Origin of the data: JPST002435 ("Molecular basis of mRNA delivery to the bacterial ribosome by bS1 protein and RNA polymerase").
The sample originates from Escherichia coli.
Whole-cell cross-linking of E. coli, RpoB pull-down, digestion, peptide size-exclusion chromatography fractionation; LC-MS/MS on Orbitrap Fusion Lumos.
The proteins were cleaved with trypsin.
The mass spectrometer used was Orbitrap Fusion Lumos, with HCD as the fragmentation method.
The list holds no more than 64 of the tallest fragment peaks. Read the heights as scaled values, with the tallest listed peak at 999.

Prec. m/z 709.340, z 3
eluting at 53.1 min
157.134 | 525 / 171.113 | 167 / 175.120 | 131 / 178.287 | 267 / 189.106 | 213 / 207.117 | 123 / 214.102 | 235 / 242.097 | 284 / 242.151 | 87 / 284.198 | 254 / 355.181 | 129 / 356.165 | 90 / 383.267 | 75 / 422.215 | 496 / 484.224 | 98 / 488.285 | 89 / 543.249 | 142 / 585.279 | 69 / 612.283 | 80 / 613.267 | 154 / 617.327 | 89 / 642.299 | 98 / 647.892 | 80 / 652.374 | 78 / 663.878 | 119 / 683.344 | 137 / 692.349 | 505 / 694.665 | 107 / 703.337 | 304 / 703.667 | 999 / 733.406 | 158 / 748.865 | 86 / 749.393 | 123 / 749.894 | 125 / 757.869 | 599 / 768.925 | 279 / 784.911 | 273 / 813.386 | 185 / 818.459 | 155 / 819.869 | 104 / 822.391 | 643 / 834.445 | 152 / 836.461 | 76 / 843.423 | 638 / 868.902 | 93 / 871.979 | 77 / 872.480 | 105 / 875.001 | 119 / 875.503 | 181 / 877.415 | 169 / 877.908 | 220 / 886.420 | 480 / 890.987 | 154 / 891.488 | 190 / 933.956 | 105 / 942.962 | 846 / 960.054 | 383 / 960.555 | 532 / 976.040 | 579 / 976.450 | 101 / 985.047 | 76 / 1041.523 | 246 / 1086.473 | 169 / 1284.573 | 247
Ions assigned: -
Interpretation: none found